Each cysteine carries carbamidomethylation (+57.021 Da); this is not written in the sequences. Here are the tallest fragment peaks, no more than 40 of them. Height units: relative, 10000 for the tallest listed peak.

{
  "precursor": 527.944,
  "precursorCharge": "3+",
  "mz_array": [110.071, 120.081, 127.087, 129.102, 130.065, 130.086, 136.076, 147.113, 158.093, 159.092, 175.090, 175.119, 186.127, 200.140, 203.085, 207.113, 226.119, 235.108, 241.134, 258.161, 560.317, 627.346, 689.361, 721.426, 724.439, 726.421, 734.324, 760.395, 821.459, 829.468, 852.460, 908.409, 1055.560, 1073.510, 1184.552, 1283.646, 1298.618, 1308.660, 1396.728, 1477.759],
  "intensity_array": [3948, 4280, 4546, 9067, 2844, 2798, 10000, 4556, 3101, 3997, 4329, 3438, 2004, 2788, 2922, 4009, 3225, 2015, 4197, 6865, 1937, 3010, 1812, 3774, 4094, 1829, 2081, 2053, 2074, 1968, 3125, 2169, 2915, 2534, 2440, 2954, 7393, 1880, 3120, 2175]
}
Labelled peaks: 175.119 [y1], 560.317 [y5], 689.361 [y6], 760.395 [y7], 1283.646 [y11], 1396.728 [y12], 158.093 [a2], 110.071 [Imm-H], 159.092 [Imm-W]
Peptide: NALSHWLAEAAKDR
Confidence: 90%
Mods: none
Molecular formula: C69H108N22O21
Calculated monoisotopic mass: 1580.8059 Da
Intensity explained: 19%
Source protein: Nuclear pore complex protein Nup98-Nup96 (NEMVEDRAFT_v1g103213, A7S3D3)
Observed mass: 1580.810 Da

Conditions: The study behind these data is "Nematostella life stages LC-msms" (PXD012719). Species sampled: Nematostella vectensis. Proteolysis: trypsin. Instrument | Q Exactive. Note that fragments of known charge are reported as if singly charged.